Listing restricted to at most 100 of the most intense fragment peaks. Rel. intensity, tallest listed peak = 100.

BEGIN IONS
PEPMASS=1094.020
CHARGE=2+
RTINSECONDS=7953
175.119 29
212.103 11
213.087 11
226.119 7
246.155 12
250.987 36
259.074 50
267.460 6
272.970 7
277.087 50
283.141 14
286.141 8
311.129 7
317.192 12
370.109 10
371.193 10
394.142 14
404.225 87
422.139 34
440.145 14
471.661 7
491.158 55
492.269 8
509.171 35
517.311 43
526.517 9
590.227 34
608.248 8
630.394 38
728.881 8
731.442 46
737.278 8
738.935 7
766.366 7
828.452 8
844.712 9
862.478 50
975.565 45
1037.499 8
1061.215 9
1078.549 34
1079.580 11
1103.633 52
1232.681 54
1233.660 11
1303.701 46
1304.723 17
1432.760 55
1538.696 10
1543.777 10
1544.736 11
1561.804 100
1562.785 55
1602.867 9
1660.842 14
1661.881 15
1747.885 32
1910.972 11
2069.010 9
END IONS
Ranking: {"EM[+15.9949]YSVEEAEQLMTLISAAR": 0.99}
PTMs: oxidation on M2
Formula: C92H151N23O34S2
Share of listed intensity explained: 68%
Bonds covered: 17 of 18
Observed mass: 2186.025 Da
Stretches of unproven order: E1-M2
Peaks accounted for: y1 (175.119) | b2-CH4SO (213.087) | y2 (246.155) | b2-H2O (259.074) | b2 (277.087) | y3 (317.192) | internal-EQL (371.193) | y4 (404.225) | b3-H2O (422.139) | b3 (440.145) | b4-H2O (509.171) | y5 (517.311) | b5-H2O (608.248) | y6 (630.394) | y7 (731.442) | b6-H2O (737.278) | y8 (862.478) | y9 (975.565) | y10 (1103.633) | y11 (1232.681) | y12 (1303.701) | y13 (1432.760) | y14-H2O (1543.777) | y14-NH3 (1544.736) | y14 (1561.804) | y15 (1660.842) | y16 (1747.885) | y17 (1910.972)

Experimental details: The sample originates from Homo sapiens. Sample conditions: material: cord blood-derived erythroid cells; fraction: SCX fraction 3; method: Q Exactive, label-free. Enzyme used for proteolysis: trypsin. Acquired with HCD fragmentation.